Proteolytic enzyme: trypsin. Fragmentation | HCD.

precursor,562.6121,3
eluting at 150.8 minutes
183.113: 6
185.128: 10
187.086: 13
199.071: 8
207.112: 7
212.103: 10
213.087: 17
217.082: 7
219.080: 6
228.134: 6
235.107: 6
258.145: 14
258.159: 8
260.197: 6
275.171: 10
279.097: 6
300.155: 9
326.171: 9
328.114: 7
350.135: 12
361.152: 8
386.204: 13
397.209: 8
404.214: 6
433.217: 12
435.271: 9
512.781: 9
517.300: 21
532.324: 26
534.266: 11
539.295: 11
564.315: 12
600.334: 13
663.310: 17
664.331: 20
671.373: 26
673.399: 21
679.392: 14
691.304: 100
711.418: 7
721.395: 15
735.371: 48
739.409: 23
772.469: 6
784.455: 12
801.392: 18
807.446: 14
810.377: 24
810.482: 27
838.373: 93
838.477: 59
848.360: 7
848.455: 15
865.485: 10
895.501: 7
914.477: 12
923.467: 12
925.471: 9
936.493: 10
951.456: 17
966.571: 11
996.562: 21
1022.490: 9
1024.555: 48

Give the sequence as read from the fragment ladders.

With m/z 562.6121 and charge 3+, the precursor has a neutral mass of 1684.814 Da.

The y series goes from the C-terminus, and its starting value is water plus a proton (19.018):
y2 275.171: +256.153 = a gap, perhaps K + Q
y3 404.214: +129.043 = E
y4 517.300: +113.086 = L/I
y5 664.331: +147.031 = M(+15.99)
y6 735.371: +71.040 = A
y7 848.455: +113.084 = L/I
From the last y ion to the whole peptide (MH+): 837.37 = residues not identified by this step

Reading from the N-terminal end, the b series starts at a proton (1.007):
b(n) 433.217: +432.210 = residues not identified by this step
b(n) 691.304: +258.087 = possibly E + E
b(n) 838.373: +147.069 = F
b(n) 951.456: +113.083 = L/I
b(n) 1022.490: +71.034 = A

Reading, N- to C-terminus: <432.210><258.087>FLAM(ox)LE<256.153> (unresolved stretches are given as masses). I and L are not distinguished.

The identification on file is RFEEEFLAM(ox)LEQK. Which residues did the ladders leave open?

432.210 = RFE (calculated 432.212)
258.087 = EE (calculated 258.085)
256.153 = QK (calculated 256.154)
Whole peptide: calculated 1684.813 Da, measured 1684.814.

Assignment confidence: 99%
Ions assigned:
mz,ion
275.171,y2 +QK
404.214,y3 +E
517.300,y4 +L
664.331,y5 +M(ox)
735.371,y6 +A
848.455,y7 +L
433.217,b3 +RFE
691.304,b5 +EE
838.373,b6 +F
951.456,b7 +L
1022.490,b8 +A
258.145,y2-NH3
386.204,y3-H2O
600.334,y5-CH4SO
671.373,y6-CH4SO
784.455,y7-CH4SO
663.310,a5
810.377,a6
923.467,a7